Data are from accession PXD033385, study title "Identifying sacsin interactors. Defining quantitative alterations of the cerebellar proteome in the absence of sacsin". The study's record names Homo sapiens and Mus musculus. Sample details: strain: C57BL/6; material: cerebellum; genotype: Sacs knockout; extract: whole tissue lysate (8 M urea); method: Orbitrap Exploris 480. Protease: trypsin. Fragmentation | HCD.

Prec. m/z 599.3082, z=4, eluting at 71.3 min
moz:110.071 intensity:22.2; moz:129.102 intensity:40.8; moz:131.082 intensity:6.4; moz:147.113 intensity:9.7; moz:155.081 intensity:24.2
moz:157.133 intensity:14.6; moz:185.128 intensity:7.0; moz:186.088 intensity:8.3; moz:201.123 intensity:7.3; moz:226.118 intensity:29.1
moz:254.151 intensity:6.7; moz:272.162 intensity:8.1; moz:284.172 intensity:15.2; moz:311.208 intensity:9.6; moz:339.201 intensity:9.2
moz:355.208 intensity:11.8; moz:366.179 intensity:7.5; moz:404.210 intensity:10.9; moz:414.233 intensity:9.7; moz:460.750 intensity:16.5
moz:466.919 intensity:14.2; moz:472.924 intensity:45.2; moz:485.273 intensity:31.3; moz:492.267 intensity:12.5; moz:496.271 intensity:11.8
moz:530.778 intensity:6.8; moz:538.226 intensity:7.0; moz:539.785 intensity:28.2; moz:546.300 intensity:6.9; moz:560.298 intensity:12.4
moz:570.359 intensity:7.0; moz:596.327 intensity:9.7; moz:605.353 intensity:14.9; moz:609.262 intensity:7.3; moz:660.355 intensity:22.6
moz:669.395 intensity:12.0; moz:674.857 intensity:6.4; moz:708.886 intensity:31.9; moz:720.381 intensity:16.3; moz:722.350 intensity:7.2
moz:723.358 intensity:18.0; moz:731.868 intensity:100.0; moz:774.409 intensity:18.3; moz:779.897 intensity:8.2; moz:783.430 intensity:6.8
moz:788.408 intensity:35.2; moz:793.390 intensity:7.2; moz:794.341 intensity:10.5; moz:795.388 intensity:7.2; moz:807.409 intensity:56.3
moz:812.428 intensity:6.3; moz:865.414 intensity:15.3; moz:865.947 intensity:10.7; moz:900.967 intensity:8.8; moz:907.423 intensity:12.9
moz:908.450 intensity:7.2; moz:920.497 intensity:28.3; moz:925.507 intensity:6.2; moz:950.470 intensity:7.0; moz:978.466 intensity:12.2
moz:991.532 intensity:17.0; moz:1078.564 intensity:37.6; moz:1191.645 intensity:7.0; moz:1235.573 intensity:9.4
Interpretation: ANAAGHLDDLPGALSALSDLHAHK
Match probability: 99%
Calculated monoisotopic mass: 2393.2088 Da; Precursor mass error: -2.1 ppm; Intensity explained: 59%; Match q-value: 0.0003; Neutral mass: 2393.204 Da; Order not fixed by the main ion series: A1-N2, A3-L10, G12-A13
Peak identities: 110.07 (immonium H) | 129.10 (y1-H2O) | 147.11 (y1) | 155.08 (int. PG) | 157.13 (int. AL-CO) | 185.13 (int. AL) | 186.09 (b2) | 201.12 (int. LS) | 226.12 (int. PGA) | 254.15 (int. ALS-H2O) | 272.16 (int. ALS) | 284.17 (y2) | 339.20 (int. LPGA) | 355.21 (y3) | 366.18 (int. HLD) | 404.21 (y7++) | 460.75 (y8++) | 472.92 (y14+++) | 492.27 (y4) | 496.27 (y9++) | 530.78 (y10-H2O++) | 539.79 (y10++) | 596.33 (y11++) | 605.35 (y5) | 660.36 (y13++) | 708.89 (y14++) | 720.38 (y6) | 807.41 (y7) | 920.50 (y8) | 950.47 (a10) | 978.47 (b10) | 991.53 (y9) | 1078.56 (y10) | 1191.65 (y11)